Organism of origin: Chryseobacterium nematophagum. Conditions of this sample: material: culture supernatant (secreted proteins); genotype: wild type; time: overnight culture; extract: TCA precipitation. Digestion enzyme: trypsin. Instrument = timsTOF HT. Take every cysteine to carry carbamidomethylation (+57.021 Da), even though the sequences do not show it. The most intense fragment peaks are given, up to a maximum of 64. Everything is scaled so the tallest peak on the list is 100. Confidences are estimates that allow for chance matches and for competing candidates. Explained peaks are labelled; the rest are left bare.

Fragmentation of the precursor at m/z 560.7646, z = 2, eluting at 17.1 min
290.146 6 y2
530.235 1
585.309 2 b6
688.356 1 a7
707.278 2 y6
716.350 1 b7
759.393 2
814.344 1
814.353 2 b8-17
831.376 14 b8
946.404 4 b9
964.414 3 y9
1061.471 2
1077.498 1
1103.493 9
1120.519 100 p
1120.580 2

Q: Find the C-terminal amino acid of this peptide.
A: Arginine (R).

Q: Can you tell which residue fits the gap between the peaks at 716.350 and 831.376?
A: The gap amounts to 115.026; the matching residue is aspartate (D) at residue mass 115.027.

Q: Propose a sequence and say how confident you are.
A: RGTVNGMDDR (0.99)

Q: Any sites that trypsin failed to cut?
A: The number of missed sites is 1: after R1.

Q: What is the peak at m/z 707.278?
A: The signal at m/z 707.278 is annotated y6: the last 6 residues (NGMDDR), charge 1+.